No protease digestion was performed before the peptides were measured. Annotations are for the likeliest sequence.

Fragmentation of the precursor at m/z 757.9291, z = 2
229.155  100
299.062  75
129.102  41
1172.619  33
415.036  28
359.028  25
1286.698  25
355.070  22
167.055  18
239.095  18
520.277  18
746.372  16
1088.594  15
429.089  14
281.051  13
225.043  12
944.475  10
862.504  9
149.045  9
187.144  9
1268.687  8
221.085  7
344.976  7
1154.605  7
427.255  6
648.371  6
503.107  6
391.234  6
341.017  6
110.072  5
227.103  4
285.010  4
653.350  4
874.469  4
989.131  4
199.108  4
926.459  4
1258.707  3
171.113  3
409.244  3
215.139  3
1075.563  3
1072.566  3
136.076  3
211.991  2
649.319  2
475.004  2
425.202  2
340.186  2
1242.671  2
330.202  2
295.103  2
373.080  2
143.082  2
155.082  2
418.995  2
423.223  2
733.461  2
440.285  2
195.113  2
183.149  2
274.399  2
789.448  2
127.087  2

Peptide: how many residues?
14 amino acid residues.

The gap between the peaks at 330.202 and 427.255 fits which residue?
The observed gap, 97.053, agrees with the residue mass of proline (P), 97.053.

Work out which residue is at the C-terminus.
Leucine or isoleucine, i.e. L/I.

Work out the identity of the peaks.
229.155 → y2 +PI
330.202 → y3 +T
427.255 → y4 +P
653.350 → y6 +PE
1075.563 → y10
1172.619 → y11 +P
215.139 → b2 +TI
440.285 → b4 +KP
733.461 → b7 +PPV
862.504 → b8 +E
1088.594 → b10 +PE
1286.698 → b12 +PT
409.244 → y4-H2O
1154.605 → y11-H2O
1268.687 → b12-H2O
187.144 → a2
1258.707 → a12
391.234 → int PPPV
423.223 → int PPVE
425.202 → int PEPT
520.277 → int PPPVE
649.319 → int PPVEPE

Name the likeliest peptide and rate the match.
{"TIKPPPVEPEPTPI": "very strong"}

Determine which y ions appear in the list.
y2, y3, y4, y6, y10 and y11.